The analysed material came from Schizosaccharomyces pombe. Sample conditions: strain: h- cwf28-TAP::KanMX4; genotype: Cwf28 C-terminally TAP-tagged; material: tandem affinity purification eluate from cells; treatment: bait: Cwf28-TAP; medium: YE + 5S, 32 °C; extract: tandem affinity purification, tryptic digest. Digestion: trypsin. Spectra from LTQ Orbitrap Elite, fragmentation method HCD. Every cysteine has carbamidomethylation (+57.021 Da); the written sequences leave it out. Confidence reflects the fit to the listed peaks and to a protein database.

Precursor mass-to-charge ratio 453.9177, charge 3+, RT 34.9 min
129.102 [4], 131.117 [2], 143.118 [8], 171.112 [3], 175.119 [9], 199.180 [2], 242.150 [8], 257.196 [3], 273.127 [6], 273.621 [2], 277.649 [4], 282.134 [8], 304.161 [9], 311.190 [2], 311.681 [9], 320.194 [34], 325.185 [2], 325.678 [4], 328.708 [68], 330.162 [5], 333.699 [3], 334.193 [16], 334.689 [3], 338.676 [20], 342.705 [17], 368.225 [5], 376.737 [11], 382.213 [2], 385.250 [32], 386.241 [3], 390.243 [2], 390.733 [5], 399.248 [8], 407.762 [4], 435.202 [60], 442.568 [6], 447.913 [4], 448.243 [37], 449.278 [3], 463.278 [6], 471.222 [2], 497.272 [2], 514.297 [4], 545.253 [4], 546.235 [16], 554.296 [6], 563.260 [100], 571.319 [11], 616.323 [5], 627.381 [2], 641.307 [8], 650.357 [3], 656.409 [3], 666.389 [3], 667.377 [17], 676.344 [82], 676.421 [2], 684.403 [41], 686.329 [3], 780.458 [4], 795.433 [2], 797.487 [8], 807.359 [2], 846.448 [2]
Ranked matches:
- KKEQGILQMER 99%
Chemical formula: C57H102N18O18S
Calculated monoisotopic mass: 1358.7340 Da
Matched intensity: 73%
Protein match: Pre-mRNA-splicing factor ATP-dependent RNA helicase-like protein cdc28 (cdc28, Q10752)
Position in protein: 82-92
Precursor neutral mass: 1358.731 Da
Order not shown by the fragments: none
Marked peaks:
129.102 [4] (b2 2+), 131.117 [2] (unknown), 143.118 [8] (internal GI-CO), 171.112 [3] (internal GI), 175.119 [9] (y1), 199.180 [2] (unknown), 242.150 [8] (internal LQ), 257.196 [3] (b2), 273.127 [6] (y4-H2O 2+), 273.621 [2] (y4-NH3 2+), 277.649 [4] (b5-NH3 2+), 282.134 [8] (y4 2+), 304.161 [9] (y2), 311.190 [2] (unknown), 311.681 [9] (unknown), 320.194 [34] (unknown), 325.185 [2] (unknown), 325.678 [4] (unknown), 328.708 [68] (unknown), 330.162 [5] (y5-NH3 2+), 333.699 [3] (b6-H2O 2+), 334.193 [16] (b6-NH3 2+), 334.689 [3] (unknown), 338.676 [20] (y5 2+), 342.705 [17] (b6 2+), 368.225 [5] (b3-H2O), 376.737 [11] (unknown), 382.213 [2] (unknown), 385.250 [32] (unknown), 386.241 [3] (b3), 390.243 [2] (b7-H2O 2+), 390.733 [5] (b7-NH3 2+), 399.248 [8] (b7 2+), 407.762 [4] (unknown), 435.202 [60] (y3), 442.568 [6] (unknown), 447.913 [4] (precursor-H2O 3+), 448.243 [37] (precursor-NH3 3+), 449.278 [3] (unknown), 463.278 [6] (b8 2+), 471.222 [2] (unknown), 497.272 [2] (b4-NH3), 514.297 [4] (b4), 545.253 [4] (y4-H2O), 546.235 [16] (y4-NH3), 554.296 [6] (b5-NH3), 563.260 [100] (y4), 571.319 [11] (b5), 616.323 [5] (y10 2+), 627.381 [2] (unknown), 641.307 [8] (unknown), 650.357 [3] (unknown), 656.409 [3] (a6), 666.389 [3] (b6-H2O), 667.377 [17] (b6-NH3), 676.344 [82] (y5), 676.421 [2] (unknown), 684.403 [41] (b6), 686.329 [3] (unknown), 780.458 [4] (b7-NH3), 795.433 [2] (unknown), 797.487 [8] (b7), 807.359 [2] (unknown), 846.448 [2] (y7)